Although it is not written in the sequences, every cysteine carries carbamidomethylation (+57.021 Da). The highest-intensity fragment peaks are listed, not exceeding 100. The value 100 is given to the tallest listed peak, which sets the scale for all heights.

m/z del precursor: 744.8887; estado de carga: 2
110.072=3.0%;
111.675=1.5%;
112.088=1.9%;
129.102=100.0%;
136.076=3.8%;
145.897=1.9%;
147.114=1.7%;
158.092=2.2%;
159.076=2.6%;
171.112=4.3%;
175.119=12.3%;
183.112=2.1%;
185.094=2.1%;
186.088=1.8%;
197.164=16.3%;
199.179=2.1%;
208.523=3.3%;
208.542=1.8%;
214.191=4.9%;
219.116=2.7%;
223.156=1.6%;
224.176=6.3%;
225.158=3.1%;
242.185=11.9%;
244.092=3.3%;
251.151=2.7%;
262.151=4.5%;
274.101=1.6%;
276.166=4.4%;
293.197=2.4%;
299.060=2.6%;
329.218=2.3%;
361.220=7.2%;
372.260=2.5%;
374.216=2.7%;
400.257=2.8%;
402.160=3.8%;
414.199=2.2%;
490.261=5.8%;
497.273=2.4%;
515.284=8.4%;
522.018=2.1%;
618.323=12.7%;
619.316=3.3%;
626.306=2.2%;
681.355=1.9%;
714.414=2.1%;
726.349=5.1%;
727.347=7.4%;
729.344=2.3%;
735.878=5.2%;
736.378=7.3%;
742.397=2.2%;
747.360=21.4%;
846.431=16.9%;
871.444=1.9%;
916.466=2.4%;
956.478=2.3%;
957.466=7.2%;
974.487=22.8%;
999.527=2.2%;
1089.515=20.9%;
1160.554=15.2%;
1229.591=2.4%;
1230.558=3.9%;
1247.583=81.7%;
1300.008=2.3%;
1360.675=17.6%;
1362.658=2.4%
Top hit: KISADQVEQEVSR
How sure: 99%
PTMs: none | Error: +3.3 ppm | Explained intensity: 64% | Bonds covered: 12 of 12 | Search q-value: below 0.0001 | Order taken from the database: none
Assignments: 175.119 [y1], 262.151 [y2], 361.220 [y3], 490.261 [y4], 618.323 [y5], 747.360 [y6], 846.431 [y7], 974.487 [y8], 1089.515 [y9], 1160.554 [y10], 1247.583 [y11], 1360.675 [y12], 242.185 [b2], 329.218 [b3], 400.257 [b4], 515.284 [b5], 742.397 [b7], 871.444 [b8], 158.092 [y1-NH3], 729.344 [y6-H2O], 956.478 [y8-H2O], 957.466 [y8-NH3], 1229.591 [y11-H2O], 1230.558 [y11-NH3], 224.176 [b2-H2O], 225.158 [b2-NH3], 497.273 [b5-H2O], 626.306 [b6-NH3], 214.191 [a2], 372.260 [a4], 714.414 [a7], 735.878 [prec-H2O^2], 736.378 [prec-NH3^2], 159.076 [int SA], 244.092 [int DQ], 274.101 [int SAD], 402.160 [int SADQ], 414.199 [int ADQV], 112.088 [imm(R-NH3)]

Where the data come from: Digest: trypsin. These are HCD spectra acquired on Q Exactive.